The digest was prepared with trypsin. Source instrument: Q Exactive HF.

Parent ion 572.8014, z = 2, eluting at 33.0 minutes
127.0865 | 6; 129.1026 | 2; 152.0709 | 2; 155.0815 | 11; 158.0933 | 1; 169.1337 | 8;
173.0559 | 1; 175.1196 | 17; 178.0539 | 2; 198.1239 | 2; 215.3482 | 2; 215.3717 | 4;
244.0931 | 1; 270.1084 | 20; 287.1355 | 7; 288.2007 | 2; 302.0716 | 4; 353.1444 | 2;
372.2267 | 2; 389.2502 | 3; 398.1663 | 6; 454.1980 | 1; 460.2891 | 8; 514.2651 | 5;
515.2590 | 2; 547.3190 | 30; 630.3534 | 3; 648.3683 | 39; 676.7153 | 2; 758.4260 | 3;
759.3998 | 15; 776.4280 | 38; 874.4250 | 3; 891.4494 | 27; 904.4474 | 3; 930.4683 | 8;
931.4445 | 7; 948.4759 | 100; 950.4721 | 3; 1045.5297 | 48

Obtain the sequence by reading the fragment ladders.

Precursor m/z 572.8014, charge 2+, neutral mass 1143.588 Da.

Starting from water plus a proton (19.018), the y series reads from the C-terminus:
y1 175.1196: +156.1018 = R
y2 288.2007: +113.0811 = L/I
y3 389.2502: +101.0495 = T
y4 460.2891: +71.0389 = A
y5 547.3190: +87.0299 = S
y6 648.3683: +101.0493 = T
y7 776.4280: +128.0597 = Q
y8 891.4494: +115.0214 = D
y9 948.4759: +57.0265 = G
y10 1045.5297: +97.0538 = P
From: last y ion; to: whole peptide (MH+); difference: 99.07 = V

Answer: the peptide is VPGDQTSATIR, with calculated mass 1143.588 Da. Telling L from I takes more than these masses.

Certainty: almost certain
Peak labels:
internal-PG-CO 127.0865
internal-PG 155.0815
y1-NH3+ 158.0933
a2+ 169.1337
internal-GD 173.0559
y1+ 175.1196
internal-DQ 244.0931
internal-PGD 270.1084
y2+ 288.2007
y3-NH3+ 372.2267
y3+ 389.2502
internal-PGDQ 398.1663
y4+ 460.2891
y10-H2O++ 514.2651
y5+ 547.3190
y6-H2O+ 630.3534
y6+ 648.3683
y7-H2O+ 758.4260
y7-NH3+ 759.3998
y7+ 776.4280
y8-NH3+ 874.4250
y8+ 891.4494
y9-H2O+ 930.4683
y9-NH3+ 931.4445
y9+ 948.4759
y10+ 1045.5297